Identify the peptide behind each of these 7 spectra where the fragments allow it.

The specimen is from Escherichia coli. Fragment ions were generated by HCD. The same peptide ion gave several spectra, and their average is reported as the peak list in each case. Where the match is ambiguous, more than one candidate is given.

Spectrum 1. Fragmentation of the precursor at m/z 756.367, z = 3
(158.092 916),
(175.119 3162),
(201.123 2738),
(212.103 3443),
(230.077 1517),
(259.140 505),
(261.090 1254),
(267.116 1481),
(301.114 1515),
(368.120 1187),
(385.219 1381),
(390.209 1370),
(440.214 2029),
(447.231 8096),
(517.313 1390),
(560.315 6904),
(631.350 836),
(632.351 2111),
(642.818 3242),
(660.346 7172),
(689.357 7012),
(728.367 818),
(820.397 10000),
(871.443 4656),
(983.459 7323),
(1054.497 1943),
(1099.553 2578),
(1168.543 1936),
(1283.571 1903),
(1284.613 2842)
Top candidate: DLRQFPNIDNAYMELGTNR - 99%
PTMs: none
Theoretical neutral mass: 2266.0801 Da
Protein: Glutamine-binding periplasmic protein (glnH, P0AEQ3)
Taxon: Escherichia coli
Stretches of unproven order: D1-R3, Q4-F5, P6-N7, T17-N18
Fragment assignments: y(1)-NH3 (158.092), y(1) (175.119), a(2) (201.123), int PN (212.103), int DN (230.077), int ME (261.090), int DNA (301.114), b(3) (385.219), y(3) (390.209), int PNID (440.214), y(4) (447.231), y(5) (560.315), a(5) (632.351), b(11)^2+ (642.818), b(5) (660.346), y(6) (689.357), y(7) (820.397), b(7) (871.443), y(8) (983.459), y(9) (1054.497), b(9) (1099.553), y(10) (1168.543), y(11) (1283.571)

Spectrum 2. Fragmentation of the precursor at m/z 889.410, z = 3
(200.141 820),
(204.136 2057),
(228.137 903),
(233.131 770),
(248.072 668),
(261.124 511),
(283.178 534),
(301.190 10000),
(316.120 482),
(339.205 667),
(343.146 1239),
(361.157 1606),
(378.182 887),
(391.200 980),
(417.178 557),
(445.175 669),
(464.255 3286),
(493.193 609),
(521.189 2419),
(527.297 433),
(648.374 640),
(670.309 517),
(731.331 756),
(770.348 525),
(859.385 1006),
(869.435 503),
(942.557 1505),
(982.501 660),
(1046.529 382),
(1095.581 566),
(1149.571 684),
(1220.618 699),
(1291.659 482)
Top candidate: C[Carbamidomethyl]SLC[Carbamidomethyl]PLQN[Deamidated]GC[Carbamidomethyl]IAAANNSWALYPGK - 99%
PTMs: carbamidomethylation on C1, carbamidomethylation on C4, deamidation on N8 and carbamidomethylation on C10
Theoretical neutral mass: 2665.2087 Da
Protein: Adenine DNA glycosylase (mutY, P17802)
Taxon: Escherichia coli
Stretches of unproven order: C1-S2, P5-L6, N8-A12, N15-W18, A19-L20, G23-K24
Fragment assignments: y(2) (204.136), int YP-CO (233.131), b(2) (248.072), int YP (261.124), y(3)-H2O (283.178), y(3) (301.190), int PLQ (339.205), b(3)-H2O (343.146), b(3) (361.157), y(4) (464.255), a(4) (493.193), b(4) (521.189), y(6) (648.374), b(6) (731.331), b(7) (859.385), y(10) (1149.571), y(11) (1220.618), y(12) (1291.659)

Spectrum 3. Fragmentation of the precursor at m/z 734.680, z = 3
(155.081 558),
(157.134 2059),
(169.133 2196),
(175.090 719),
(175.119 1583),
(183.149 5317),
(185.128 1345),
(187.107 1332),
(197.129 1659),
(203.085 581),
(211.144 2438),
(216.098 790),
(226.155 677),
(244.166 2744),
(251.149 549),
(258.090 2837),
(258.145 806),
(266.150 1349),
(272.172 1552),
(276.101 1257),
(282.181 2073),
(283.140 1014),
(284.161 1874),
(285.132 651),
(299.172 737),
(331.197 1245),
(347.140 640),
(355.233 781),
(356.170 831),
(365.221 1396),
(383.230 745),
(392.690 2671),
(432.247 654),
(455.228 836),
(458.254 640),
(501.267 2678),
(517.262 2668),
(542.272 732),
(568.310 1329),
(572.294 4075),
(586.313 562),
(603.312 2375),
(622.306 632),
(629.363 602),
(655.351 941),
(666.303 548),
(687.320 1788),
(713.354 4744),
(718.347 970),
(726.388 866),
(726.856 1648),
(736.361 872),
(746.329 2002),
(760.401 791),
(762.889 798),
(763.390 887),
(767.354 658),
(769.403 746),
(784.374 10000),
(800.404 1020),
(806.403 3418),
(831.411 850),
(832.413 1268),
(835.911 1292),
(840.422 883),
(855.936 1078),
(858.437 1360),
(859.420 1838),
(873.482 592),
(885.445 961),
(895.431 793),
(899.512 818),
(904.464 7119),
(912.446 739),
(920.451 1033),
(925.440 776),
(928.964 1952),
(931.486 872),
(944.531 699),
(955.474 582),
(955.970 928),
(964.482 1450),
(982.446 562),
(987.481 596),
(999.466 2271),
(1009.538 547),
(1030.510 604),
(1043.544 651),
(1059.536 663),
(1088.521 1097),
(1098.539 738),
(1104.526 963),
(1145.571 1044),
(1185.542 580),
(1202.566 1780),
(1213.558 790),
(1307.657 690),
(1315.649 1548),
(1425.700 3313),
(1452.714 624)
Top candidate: ATQATLSNAMDVSQPN[Deamidated]NWPR - 90%; or ATQATLSNAMDVSQPNN[Deamidated]WPR - 5%
PTMs: deamidation on N16
Theoretical neutral mass: 2201.0171 Da
Protein: Threonine synthase (thrC, P00934)
Taxon: Escherichia coli
Stretches of unproven order: A1-L6, S7-A9
Fragment assignments (top candidate): b(2)-H2O (155.081), y(1) (175.119), y(2) (272.172), b(3)-H2O (283.140), y(6)^2+ (392.690), b(5)-H2O (455.228), y(3) (458.254), b(6)-H2O (568.310), y(4) (572.294), b(6) (586.313), b(7)-H2O (655.351), y(5) (687.320), y(6)-NH3 (767.354), y(6) (784.374), b(9)-H2O (840.422), b(9) (858.437), y(7) (912.446), y(8)-NH3 (982.446), y(8) (999.466), y(9) (1098.539), b(12)-H2O (1185.542), y(10) (1213.558)

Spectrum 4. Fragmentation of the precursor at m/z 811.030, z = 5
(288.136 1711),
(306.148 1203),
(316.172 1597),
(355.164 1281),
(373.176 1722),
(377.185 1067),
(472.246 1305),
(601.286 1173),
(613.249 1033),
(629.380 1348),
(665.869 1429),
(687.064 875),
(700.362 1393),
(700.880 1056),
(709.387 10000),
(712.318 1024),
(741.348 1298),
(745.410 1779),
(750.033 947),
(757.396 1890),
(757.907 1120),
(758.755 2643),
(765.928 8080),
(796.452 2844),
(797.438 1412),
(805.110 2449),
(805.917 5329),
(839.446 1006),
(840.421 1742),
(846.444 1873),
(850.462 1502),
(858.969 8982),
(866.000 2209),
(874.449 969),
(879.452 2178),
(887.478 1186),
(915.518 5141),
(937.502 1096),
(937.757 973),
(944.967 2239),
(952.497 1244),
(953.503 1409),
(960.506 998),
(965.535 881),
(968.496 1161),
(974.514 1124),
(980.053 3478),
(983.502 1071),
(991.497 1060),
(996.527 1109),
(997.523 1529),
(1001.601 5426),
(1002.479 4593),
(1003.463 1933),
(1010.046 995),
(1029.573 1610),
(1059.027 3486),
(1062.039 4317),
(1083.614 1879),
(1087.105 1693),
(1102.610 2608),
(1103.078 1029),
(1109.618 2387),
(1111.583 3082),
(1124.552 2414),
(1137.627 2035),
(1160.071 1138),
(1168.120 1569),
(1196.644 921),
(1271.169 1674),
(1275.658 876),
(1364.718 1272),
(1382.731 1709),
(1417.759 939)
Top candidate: ASFALQGAHLLSWKPAGEEEVLWLSNNTPFKNGVAIR - 90%
PTMs: none
Theoretical neutral mass: 4050.1116 Da
Protein: Putative glucose-6-phosphate 1-epimerase (yeaD, P39173)
Taxon: Escherichia coli
Stretches of unproven order: A1-F3, L5-L10, P15-E19, N26-T28, P29-K31, N32-R37
Fragment assignments: b(3)-H2O (288.136), b(3) (306.148), int PAGE (355.164), b(4) (377.185), int PAGEEE (613.249), y(6) (629.380), y(12)^2+ (665.869), y(13)-NH3^2+ (700.880), y(13)^2+ (709.387), y(14)^2+ (765.928), y(15)-NH3^2+ (850.462), y(15)^2+ (858.969), y(16)^2+ (915.518), y(25)^3+ (952.497), b(10) (996.527), b(19)^2+ (997.523), y(9) (1001.601), y(18)^2+ (1029.573), b(20)^2+ (1062.039), b(21)-NH3^2+ (1103.078), b(11) (1109.618), b(21)^2+ (1111.583), b(22)^2+ (1168.120), b(12) (1196.644), y(23)^2+ (1271.169), b(13)-H2O (1364.718), b(13) (1382.731), y(13) (1417.759)

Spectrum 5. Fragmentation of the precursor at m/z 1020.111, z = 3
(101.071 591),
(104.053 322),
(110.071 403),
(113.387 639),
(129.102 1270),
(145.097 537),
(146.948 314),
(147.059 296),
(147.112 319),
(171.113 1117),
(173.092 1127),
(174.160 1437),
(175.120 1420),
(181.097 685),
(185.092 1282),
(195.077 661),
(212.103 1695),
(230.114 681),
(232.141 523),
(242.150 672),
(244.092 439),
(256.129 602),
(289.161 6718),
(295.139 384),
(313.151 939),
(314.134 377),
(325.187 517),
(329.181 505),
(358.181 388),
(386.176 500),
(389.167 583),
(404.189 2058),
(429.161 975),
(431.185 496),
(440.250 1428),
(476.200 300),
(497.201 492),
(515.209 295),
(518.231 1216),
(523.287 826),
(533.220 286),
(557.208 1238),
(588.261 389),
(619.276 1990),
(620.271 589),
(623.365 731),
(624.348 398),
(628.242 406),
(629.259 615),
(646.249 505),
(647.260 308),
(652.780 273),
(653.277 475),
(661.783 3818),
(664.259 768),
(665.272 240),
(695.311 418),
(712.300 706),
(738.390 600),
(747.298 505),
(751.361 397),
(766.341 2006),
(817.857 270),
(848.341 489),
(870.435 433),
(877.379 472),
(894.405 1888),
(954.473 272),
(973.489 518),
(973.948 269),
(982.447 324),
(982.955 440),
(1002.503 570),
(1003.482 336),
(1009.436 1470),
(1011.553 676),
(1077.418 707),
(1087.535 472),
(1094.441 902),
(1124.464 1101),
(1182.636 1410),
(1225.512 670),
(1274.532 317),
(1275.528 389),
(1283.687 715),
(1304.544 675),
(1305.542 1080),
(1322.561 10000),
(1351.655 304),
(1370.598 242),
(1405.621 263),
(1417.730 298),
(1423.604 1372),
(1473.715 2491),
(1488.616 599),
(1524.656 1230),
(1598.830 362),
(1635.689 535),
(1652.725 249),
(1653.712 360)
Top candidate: ATTDSGMTTN[Deamidated]NPTLQTTPTDDQFTNN[Deamidated]GGR - 45%; or ATTDSGMTTNN[Deamidated]PTLQTTPTDDQFTNN[Deamidated]GGR - 45%; or ATTDSGMTTNNPTLQ[Deamidated]TTPTDDQFTNN[Deamidated]GGR - 10%
Protein: Penicillin-binding protein activator LpoA (lpoA, P45464)
Taxon: Escherichia coli
Fragment assignments (top candidate): imm(Q) (101.071), imm(M) (104.053), a(2) (145.097), b(2) (173.092), y(1) (175.120), int NP (212.103), int QT (230.114), y(2) (232.141), int LQ (242.150), int DQ (244.092), b(3)-H2O (256.129), y(3) (289.161), int NPT-H2O (295.139), int NPT (313.151), int PTD (314.134), y(4)-H2O (386.176), b(4) (389.167), y(4) (404.189), int PTDD (429.161), int PTLQ (440.250), b(5) (476.200), b(6)-H2O (515.209), y(5) (518.231), b(6) (533.220), y(6) (619.276), y(6) iso1 (620.271), b(7)-H2O (646.249), b(7)-H2O iso1 (647.260), y(12)-H2O^2+ (652.780), y(12)-NH3^2+ (653.277), y(12)^2+ (661.783), b(7) (664.259), b(7) iso1 (665.272), y(13)^2+ (712.300), b(8)-H2O (747.298), y(7) (766.341), y(15)-H2O^2+ (817.857), b(9)-H2O (848.341), y(8)-NH3 (877.379), y(8) (894.405), y(18)-NH3^2+ (973.948), y(18)^2+ (982.447), y(18)^2+ iso1 (982.955), y(9) (1009.436), b(11)-H2O (1077.418), y(10) (1124.464), y(11) (1225.512), b(13)-H2O (1275.528), y(12)-H2O (1304.544), y(12)-NH3 (1305.542), y(12) (1322.561), y(13) (1423.604), y(14) (1524.656), y(15) (1652.725), y(15) iso1 (1653.712)

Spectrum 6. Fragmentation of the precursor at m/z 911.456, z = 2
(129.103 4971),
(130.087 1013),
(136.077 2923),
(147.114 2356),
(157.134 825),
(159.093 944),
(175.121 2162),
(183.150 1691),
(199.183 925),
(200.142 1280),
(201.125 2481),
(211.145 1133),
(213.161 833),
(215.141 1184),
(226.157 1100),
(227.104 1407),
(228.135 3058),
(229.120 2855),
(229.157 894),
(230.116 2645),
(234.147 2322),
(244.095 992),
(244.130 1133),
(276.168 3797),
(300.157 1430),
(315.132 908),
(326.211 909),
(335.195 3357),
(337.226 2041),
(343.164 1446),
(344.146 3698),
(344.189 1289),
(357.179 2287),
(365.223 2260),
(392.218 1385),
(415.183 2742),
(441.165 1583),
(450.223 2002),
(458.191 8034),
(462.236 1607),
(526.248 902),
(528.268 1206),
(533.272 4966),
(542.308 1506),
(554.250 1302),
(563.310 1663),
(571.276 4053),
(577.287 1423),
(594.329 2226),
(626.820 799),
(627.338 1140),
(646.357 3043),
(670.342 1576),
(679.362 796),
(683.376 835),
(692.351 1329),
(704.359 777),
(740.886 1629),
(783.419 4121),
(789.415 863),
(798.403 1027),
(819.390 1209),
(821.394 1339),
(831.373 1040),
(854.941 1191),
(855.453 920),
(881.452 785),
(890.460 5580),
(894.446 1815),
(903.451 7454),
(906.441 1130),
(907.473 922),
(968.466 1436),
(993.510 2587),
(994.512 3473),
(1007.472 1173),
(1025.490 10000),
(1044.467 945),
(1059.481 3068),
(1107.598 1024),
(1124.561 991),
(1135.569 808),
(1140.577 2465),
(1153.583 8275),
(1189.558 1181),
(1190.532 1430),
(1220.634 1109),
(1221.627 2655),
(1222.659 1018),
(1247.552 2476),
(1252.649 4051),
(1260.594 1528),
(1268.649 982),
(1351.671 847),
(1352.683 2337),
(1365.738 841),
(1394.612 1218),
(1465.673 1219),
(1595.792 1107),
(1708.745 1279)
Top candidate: DIAGLMN[Deamidated]ISEAELAFAR - 90%
PTMs: deamidation on N7
Theoretical neutral mass: 1820.8979 Da
Stretches of unproven order: D1-I2, N7-I8, S9-A16
Fragment assignments: y(1) (175.121), a(2) (201.125), b(2) (229.120), b(3) (300.157), b(4) (357.179), y(9) (993.510), y(11) (1221.627), y(12) (1352.683)

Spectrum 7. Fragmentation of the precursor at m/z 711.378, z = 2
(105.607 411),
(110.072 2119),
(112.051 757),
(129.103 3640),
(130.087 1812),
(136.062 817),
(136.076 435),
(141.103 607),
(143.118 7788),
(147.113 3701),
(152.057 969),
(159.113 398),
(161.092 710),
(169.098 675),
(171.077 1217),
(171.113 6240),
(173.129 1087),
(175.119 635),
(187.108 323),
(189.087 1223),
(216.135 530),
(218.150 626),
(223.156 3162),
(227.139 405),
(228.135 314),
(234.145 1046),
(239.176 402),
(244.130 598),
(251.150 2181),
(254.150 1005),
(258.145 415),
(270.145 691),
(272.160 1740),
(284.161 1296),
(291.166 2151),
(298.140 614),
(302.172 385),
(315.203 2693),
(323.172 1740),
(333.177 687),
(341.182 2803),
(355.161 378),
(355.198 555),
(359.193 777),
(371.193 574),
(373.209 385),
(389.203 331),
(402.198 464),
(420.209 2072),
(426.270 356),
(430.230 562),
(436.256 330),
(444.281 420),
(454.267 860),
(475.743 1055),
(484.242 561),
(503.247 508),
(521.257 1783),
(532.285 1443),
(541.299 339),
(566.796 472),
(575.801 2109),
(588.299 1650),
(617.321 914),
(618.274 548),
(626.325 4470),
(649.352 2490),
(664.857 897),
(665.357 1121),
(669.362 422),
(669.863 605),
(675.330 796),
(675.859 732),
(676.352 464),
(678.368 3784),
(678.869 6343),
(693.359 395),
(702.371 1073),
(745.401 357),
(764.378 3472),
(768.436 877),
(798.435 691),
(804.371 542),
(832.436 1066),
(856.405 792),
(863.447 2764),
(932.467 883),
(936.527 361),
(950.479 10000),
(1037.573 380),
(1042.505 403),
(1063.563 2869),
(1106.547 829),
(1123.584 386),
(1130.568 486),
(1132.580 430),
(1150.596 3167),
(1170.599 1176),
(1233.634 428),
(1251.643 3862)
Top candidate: AVTSLSVDKTSGEK - 99%
PTMs: none
Theoretical neutral mass: 1420.7409 Da
Protein: Large ribosomal subunit protein bL32 (rpmF, P0A7N4)
Taxon: Escherichia coli
Stretches of unproven order: G12-E13
Fragment assignments: y(1)-H2O (129.103), y(1)-NH3 (130.087), a(2) (143.118), y(1) (147.113), int SV-CO (159.113), int TS-CO (161.092), int SV-H2O (169.098), int TS-H2O (171.077), b(2) (171.113), int SV (187.108), int TS (189.087), int DK-CO (216.135), int DK (244.130), b(3)-H2O (254.150), y(2)-H2O (258.145), b(3) (272.160), int TSL-H2O (284.161), int TSL (302.172), y(3) (333.177), b(4)-H2O (341.182), b(4) (359.193), int TSLS (389.203), y(4)-H2O (402.198), y(4) (420.209), int SVDK (430.230), b(5)-H2O (454.267), y(9)^2+ (475.743), y(5)-H2O (503.247), y(5) (521.257), y(10)^2+ (532.285), b(6)-H2O (541.299), y(11)-H2O^2+ (566.796), y(11)^2+ (575.801), y(12)-H2O^2+ (617.321), y(12)^2+ (626.325), y(6) (649.352), y(13)^2+ (675.859), y(13)^2+ iso1 (676.352), precursor-H2O^2+ (702.371), y(7) (764.378), y(8) (863.447), y(9)-H2O (932.467), y(9) (950.479), y(10) (1063.563), y(11)-H2O (1132.580), y(11) (1150.596), y(12)-H2O (1233.634), y(12) (1251.643)